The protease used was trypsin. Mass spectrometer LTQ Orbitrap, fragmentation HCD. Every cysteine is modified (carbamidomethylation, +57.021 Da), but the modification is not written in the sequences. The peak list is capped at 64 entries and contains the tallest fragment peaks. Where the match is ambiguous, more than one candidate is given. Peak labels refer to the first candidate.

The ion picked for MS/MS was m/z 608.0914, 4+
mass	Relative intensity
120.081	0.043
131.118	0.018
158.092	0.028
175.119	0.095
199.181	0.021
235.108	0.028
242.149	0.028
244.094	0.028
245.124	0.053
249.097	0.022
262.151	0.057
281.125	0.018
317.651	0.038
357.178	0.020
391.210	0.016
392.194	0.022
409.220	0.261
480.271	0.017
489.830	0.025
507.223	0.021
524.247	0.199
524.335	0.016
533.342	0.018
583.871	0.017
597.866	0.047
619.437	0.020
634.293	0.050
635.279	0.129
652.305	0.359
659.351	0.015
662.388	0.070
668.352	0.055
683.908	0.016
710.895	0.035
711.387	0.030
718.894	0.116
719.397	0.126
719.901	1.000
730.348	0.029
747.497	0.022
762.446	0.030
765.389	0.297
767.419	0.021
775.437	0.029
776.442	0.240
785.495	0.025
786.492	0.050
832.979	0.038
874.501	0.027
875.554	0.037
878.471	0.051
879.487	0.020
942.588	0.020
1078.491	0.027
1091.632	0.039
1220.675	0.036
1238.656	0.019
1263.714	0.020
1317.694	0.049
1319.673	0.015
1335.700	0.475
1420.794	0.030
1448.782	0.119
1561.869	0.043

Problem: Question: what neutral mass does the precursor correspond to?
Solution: It is 2428.336 Da, since (m/z − 1.00728) × 4 gives that value.

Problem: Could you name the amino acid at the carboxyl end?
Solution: Arginine (R)

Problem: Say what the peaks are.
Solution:
175.119,y1+ +R
262.151,y2+ +S
409.220,y3+ +F
524.247,y4+ +D
652.305,y5+ +Q
765.389,y6+ +L
878.471,y7+ +L
489.830,b9++
533.342,b10++ +S
597.866,b11++ +E
662.388,b12++ +E
719.901,b13++ +D
480.271,b13+++
776.442,b14++ +L
832.979,b15++ +L
158.092,y1-NH3+
245.124,y2-NH3+
391.210,y3-H2O+
392.194,y3-NH3+
507.223,y4-NH3+
634.293,y5-H2O+
635.279,y5-NH3+
317.651,y5-H2O++
524.335,b10-H2O++
1420.794,b13-H2O+
710.895,b13-H2O++
711.387,b13-NH3++
235.108,internal FS
242.149,internal LQ
244.094,internal QD
357.178,internal LQD
619.437,internal PK(+32.06)GGSK(+32.06)
120.081,immonium F

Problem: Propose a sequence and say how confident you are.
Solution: (+32.06)-APK(+32.06)GGSK(+32.06)QQSEEDLLLQDFSR
Conf.: 0.90

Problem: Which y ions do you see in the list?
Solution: y1, y2, y3, y4, y5, y6 and y7.